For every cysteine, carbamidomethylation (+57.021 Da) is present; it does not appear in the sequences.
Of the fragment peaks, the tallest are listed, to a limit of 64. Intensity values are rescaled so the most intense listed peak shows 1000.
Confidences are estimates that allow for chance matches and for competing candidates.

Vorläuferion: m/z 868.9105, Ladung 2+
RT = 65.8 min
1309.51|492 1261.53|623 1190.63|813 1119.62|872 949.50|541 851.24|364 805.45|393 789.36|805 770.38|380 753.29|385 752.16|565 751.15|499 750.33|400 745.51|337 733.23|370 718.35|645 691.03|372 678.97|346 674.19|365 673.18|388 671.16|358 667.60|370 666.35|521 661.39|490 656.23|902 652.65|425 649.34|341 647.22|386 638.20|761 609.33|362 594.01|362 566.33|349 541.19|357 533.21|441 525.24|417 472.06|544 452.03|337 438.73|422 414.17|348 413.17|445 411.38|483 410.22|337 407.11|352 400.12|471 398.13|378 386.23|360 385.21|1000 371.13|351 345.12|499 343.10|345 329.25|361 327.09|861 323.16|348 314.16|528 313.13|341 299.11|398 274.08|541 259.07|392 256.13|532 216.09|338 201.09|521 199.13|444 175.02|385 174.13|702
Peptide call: GSEAMAAGLCAGQCILK (prob. 0.99)
Precursor error: +0.5 ppm
Explained intensity: 25%
Backbone bonds with an ion: 10 of 16
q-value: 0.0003
Neutral mass: 1735.806 Da
Residues whose order the peaks leave open: G1-E3, G8-L9, C14-K17
Peak assignments:
1309.51|492[?] 1261.53|623[y12] 1190.63|813[y11] 1119.62|872[y10] 949.50|541[y8] 851.24|364[?] 805.45|393[?] 789.36|805[y7] 770.38|380[b9-18] 753.29|385[?] 752.16|565[?] 751.15|499[?] 750.33|400[?] 745.51|337[?] 733.23|370[?] 718.35|645[y6] 691.03|372[?] 678.97|346[?] 674.19|365[?] 673.18|388[?] 671.16|358[?] 667.60|370[?] 666.35|521[?] 661.39|490[y5] 656.23|902[?] 652.65|425[?] 649.34|341[?] 647.22|386[?] 638.20|761[?] 609.33|362[?] 594.01|362[?] 566.33|349[?] 541.19|357[?] 533.21|441[y4] 525.24|417[?] 472.06|544[?] 452.03|337[?] 438.73|422[?] 414.17|348[?] 413.17|445[?] 411.38|483[?] 410.22|337[?] 407.11|352[?] 400.12|471[?] 398.13|378[?] 386.23|360[?] 385.21|1000[?] 371.13|351[?] 345.12|499[b4] 343.10|345[?] 329.25|361[?] 327.09|861[b4-18] 323.16|348[?] 314.16|528[?] 313.13|341[?] 299.11|398[?] 274.08|541[b3] 259.07|392[?] 256.13|532[?] 216.09|338[?] 201.09|521[?] 199.13|444[?] 175.02|385[?] 174.13|702[?]

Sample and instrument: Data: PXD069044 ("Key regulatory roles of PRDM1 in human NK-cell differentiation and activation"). organism=Homo sapiens. Proteins were proteolysed with trypsin. Instrument = Orbitrap Fusion Lumos; fragmentation = HCD. Fragments were measured at unit resolution, so match them within 0.5 m/z.